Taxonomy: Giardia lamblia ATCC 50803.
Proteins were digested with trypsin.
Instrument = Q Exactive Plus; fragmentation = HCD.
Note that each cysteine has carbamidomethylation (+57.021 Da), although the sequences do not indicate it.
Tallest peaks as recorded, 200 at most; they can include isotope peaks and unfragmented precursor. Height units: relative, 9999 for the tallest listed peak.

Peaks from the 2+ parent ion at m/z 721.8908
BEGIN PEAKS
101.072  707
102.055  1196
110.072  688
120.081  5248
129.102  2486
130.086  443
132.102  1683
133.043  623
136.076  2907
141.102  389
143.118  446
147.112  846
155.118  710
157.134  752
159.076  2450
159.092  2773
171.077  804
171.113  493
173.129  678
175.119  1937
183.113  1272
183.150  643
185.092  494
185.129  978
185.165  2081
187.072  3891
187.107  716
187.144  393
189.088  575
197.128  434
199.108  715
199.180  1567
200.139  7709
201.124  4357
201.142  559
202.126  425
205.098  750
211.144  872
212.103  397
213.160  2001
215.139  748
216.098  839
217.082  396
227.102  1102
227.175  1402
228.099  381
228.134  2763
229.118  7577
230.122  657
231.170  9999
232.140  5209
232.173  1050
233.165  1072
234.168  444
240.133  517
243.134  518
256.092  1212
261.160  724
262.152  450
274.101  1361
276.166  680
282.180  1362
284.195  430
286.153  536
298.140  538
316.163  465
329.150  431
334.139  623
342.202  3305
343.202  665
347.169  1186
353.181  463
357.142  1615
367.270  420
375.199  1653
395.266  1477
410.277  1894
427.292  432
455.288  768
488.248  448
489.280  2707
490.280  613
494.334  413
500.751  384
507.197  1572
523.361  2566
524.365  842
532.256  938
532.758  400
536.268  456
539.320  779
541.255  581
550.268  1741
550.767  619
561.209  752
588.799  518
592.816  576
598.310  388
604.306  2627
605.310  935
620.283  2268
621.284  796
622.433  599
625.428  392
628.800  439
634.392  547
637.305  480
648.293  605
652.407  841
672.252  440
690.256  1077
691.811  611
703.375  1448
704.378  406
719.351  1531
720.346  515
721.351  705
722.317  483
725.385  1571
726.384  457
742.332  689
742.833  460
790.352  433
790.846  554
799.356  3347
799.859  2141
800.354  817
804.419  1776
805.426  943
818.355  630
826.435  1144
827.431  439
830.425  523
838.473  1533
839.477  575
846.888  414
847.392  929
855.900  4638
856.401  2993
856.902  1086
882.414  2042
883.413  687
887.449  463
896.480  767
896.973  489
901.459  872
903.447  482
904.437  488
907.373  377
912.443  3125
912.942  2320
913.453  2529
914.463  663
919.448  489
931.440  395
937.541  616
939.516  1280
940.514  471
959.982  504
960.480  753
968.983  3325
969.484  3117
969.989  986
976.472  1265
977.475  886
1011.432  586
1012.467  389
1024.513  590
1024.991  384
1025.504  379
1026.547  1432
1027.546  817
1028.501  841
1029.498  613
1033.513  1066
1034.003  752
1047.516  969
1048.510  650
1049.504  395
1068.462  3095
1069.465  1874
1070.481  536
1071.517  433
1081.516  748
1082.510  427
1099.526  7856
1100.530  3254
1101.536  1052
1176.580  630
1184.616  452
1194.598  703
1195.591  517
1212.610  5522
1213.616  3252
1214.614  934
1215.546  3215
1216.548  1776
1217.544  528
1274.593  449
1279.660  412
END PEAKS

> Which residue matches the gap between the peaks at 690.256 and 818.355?
Observed 128.099, residue mass 128.095, matched to lysine (K).

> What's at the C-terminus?
Leucine or isoleucine [L/I].

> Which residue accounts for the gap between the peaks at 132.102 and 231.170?
The gap is 99.068, which matches valine (V), residue mass 99.068.

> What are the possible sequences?
DASTGEEKPLAIVL [99%]

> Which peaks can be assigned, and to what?
231.17 -> y2, 1099.53 -> b11, 1212.61 -> b12, 187.07 -> b2, 1100.53 -> b11 isotope, 1213.62 -> b12 isotope, 159.08 -> a2, 213.16 -> y2-H2O, 410.28 -> KPLA internal, 550.27 -> b11^2+, 132.10 -> y1, 357.14 -> b4-H2O, 395.27 -> PLAI internal, 282.18 -> PLA internal, 274.10 -> b3, 256.09 -> b3-H2O, 102.06 -> E immonium, 690.26 -> b7, 1101.54 -> b11 2nd isotope, 232.17 -> y2 isotope, 1214.61 -> b12 2nd isotope, 1028.50 -> b10, 561.21 -> b6, 1081.52 -> b11-H2O, 1194.60 -> b12-H2O, 818.36 -> b8, 550.77 -> b11^2+ isotope, 1029.50 -> b10 isotope, 541.26 -> b11-H2O^2+, 1195.59 -> b12-H2O isotope, 1184.62 -> a12, 672.25 -> b7-H2O, 790.35 -> a8, 284.20 -> AIV internal, 1082.51 -> b11-H2O isotope, 494.33 -> PLAIV internal, 625.43 -> y6

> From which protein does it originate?
GTP-binding nuclear protein Ran (P38543, Giardia intestinalis), residues 119 to 132.